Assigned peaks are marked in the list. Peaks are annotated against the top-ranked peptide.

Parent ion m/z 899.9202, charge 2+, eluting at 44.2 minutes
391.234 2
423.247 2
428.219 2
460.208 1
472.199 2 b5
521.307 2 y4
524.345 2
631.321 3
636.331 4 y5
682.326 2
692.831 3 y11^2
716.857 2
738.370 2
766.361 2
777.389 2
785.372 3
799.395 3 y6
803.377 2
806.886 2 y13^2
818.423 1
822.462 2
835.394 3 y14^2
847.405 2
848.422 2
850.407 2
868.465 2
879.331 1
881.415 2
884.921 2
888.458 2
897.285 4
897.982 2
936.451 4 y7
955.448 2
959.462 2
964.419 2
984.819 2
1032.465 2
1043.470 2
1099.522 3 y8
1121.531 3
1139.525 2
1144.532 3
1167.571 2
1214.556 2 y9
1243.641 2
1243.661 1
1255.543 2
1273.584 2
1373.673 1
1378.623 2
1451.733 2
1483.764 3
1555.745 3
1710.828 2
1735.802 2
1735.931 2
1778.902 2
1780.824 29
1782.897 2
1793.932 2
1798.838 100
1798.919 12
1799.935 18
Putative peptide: EGLDGLDYHYDVFQK (strong, 90%)
Mods: none
Molecular formula: C82H115N19O27
Theoretical neutral mass: 1797.8210 Da
Precursor mass error: +2.7 ppm
Cleavages seen: 10 of 14
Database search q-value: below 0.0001

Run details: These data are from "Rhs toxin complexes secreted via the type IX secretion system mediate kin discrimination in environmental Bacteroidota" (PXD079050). The analysed material came from Chryseobacterium nematophagum. Experimental condition: material: culture supernatant (secreted proteins); time: overnight culture; extract: TCA precipitation. Proteins were cut into peptides with trypsin. The spectra were recorded on timsTOF HT.